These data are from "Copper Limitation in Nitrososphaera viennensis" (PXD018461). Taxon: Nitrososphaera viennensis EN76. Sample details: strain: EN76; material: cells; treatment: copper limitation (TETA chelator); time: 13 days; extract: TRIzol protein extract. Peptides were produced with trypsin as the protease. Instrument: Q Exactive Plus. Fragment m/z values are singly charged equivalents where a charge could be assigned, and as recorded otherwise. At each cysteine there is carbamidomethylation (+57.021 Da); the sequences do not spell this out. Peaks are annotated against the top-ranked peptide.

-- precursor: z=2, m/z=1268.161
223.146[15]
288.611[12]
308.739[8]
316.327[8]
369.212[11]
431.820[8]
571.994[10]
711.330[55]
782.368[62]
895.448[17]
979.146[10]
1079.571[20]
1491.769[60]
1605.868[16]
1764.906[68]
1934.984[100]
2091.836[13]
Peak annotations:
369.212 PTLG internal
711.330 y7
782.368 y8
895.448 y9
1079.571 y11
1491.769 y15
1764.906 y17
1934.984 y19
Peptide call: TSTPTLGICLGNQILALAGGADTYK
Probability: 90%
Mods: only the fixed ones; Theoretical neutral mass: 2534.3050 Da; Cleavages seen: 7 of 24; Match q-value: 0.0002; Protein's organism: Nitrososphaera viennensis; Order not fixed by the main ion series: T1-L6, G7-I8, C9-L10, G11-I14, L15-A16, G19-K25